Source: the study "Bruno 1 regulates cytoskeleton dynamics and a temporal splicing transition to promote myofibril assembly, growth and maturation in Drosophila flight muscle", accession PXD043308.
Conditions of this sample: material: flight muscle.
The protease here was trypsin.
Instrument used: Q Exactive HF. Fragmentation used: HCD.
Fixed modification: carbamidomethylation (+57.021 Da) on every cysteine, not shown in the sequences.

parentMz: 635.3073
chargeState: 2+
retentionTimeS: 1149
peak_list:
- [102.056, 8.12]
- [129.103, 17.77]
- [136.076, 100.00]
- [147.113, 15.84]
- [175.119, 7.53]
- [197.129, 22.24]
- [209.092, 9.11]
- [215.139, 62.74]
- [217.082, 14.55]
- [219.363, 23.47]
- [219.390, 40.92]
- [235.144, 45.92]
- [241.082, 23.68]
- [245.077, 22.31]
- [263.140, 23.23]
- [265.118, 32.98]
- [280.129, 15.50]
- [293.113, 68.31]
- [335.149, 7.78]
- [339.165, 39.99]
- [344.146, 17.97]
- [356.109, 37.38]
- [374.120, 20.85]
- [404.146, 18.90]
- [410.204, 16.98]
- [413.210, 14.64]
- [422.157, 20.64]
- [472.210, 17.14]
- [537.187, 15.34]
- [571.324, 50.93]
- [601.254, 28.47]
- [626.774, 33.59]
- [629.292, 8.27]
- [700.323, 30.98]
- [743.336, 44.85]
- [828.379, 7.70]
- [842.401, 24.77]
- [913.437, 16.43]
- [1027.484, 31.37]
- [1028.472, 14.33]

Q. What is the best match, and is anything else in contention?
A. EINAVNSEHEK
Reliability: 0.99

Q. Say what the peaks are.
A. a1 = 102.06, y1-H2O = 129.10, y1 = 147.11, a2 = 215.14, b3-H2O = 339.17, b4-H2O = 410.20, y3 = 413.21, y5 = 629.29, y6 = 743.34, y7 = 842.40, y8 = 913.44, y9 = 1027.48
Probable co-eluting peptide: EPSEQVEHCR (2+), giving y1 = 175.12, y2 = 335.15, y3 = 472.21, y4 = 601.25, y5 = 700.32, y6 = 828.38